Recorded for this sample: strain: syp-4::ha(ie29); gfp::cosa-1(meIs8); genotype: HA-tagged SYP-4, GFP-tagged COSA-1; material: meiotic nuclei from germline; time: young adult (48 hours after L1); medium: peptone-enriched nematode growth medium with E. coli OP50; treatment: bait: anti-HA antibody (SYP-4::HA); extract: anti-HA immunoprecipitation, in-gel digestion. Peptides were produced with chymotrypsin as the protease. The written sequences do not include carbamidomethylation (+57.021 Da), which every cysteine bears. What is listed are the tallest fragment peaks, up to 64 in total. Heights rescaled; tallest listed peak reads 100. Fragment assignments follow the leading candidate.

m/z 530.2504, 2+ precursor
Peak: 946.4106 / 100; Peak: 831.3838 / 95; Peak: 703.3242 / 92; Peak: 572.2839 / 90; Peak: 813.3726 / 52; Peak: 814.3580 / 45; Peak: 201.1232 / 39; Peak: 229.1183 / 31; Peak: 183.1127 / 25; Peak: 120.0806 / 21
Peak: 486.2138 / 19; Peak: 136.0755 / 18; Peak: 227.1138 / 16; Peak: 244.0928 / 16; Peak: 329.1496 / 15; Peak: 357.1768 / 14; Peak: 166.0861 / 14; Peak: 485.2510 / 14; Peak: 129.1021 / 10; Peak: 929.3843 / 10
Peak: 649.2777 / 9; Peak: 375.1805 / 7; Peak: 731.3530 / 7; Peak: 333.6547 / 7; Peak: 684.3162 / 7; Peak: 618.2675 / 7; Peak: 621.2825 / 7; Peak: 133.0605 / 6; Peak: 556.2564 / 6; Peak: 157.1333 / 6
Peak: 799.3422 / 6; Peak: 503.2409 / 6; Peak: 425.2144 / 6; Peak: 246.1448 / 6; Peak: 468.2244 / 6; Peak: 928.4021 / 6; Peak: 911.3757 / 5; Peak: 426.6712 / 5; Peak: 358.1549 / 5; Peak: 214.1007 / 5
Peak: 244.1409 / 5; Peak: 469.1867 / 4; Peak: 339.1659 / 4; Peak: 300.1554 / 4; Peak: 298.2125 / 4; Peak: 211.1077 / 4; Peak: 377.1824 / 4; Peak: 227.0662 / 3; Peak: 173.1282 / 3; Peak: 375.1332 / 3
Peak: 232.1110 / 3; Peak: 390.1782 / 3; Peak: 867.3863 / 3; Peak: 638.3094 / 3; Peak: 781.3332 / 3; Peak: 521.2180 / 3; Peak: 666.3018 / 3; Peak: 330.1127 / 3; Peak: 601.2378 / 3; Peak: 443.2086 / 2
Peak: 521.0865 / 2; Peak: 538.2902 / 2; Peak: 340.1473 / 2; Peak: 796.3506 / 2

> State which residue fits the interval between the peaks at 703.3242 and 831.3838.
It works out to 128.0596, which fits glutamine (Q) (residue mass 128.0586).

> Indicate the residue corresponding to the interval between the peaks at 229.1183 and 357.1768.
Observed 128.0585, residue mass 128.0586, matched to glutamine (Q).

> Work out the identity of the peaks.
- 120.0806: immonium F
- 136.0755: immonium Y
- 166.0861: y1
- 201.1232: a2
- 211.1077: b2-H2O
- 229.1183: b2
- 244.0928: int DQ
- 244.1409: int SR
- 329.1496: y2
- 339.1659: b3-H2O
- 340.1473: b3-NH3
- 357.1768: b3
- 375.1332: int DQM
- 375.1805: int MSR
- 468.2244: y3-NH3
- 485.2510: y3
- 503.2409: int QMSR
- 572.2839: y4
- 703.3242: y5
- 731.3530: b6
- 813.3726: y6-H2O
- 814.3580: y6-NH3
- 831.3838: y6
- 928.4021: y7-H2O
- 929.3843: y7-NH3
- 946.4106: y7

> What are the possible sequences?
LDQMSRYF, secure

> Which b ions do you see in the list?
b2, b3 and b6.

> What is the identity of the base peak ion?
m/z 946.4106 = y7; the last 7 residues (DQMSRYF), charge 1+.